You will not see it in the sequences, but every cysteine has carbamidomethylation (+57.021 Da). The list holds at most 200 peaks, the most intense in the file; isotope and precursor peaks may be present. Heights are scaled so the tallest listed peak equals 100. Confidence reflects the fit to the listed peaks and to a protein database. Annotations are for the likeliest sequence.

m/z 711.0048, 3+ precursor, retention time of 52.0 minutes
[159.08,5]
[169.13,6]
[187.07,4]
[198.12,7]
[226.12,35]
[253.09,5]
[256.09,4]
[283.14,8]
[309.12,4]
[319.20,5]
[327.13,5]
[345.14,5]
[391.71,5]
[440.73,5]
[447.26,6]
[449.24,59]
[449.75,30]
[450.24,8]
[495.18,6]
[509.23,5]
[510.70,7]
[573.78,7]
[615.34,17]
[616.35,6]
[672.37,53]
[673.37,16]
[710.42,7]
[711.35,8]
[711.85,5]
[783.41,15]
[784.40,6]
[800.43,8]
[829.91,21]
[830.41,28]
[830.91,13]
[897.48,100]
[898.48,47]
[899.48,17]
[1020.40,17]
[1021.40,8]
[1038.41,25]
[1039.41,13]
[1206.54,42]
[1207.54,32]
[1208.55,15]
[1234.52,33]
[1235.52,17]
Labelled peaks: nothing assigned
Peptide candidates: unknown
Neutral mass: 2129.993 Da

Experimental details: Material from Pseudomonas aeruginosa PAO1 was analysed. Experimental condition: material: cells; medium: M9 minimal medium; time: 16 h (mid-log phase). Proteolysis was carried out with trypsin. The mass spectrometer was Q Exactive.